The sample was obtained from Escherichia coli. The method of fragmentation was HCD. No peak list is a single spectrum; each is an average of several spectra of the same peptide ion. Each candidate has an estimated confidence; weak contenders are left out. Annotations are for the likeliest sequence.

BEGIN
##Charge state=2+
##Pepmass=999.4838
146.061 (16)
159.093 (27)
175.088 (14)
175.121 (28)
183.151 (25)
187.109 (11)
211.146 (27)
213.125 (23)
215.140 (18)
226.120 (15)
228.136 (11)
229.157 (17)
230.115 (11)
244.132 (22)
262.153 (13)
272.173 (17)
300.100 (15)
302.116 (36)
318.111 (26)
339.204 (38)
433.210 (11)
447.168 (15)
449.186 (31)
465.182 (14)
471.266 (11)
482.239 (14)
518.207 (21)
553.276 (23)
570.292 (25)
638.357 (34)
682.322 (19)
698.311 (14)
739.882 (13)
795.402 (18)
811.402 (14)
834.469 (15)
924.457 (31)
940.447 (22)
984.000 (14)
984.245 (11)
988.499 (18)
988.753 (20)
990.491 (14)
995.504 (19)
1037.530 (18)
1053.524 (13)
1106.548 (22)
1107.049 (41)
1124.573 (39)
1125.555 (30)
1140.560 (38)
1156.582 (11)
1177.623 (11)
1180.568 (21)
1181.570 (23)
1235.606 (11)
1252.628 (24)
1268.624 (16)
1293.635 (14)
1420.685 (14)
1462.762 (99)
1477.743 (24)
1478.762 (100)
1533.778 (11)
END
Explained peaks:
m/z 175.121: y1
m/z 262.153: y2
m/z 482.239: y4
m/z 553.276: y5
m/z 682.322: y6
m/z 795.402: y7
m/z 924.457: y8
m/z 1037.530: y9
m/z 1124.573: y10
m/z 1252.628: y11
m/z 1462.762: y13
m/z 302.116: b2
m/z 465.182: b3
m/z 1106.548: y10-H2O
m/z 1235.606: y11-NH3
m/z 447.168: b3-H2O
m/z 518.207: b4-H2O
m/z 990.491: parent-H2O(2+)
m/z 339.204: int. PLQ
m/z 159.093: Imm-W
Likeliest peptide: WDF[Oxidation]APLQSLELEAGYSR
Match confidence: 99%
Modifications: oxidation on F3; Elemental formula: C91H132N22O29; Matched intensity: 37%; Bond coverage: 13 of 16; Protein's organism: Escherichia coli; Residues whose order the peaks leave open: W1-D2, P5-L6, G14-Y15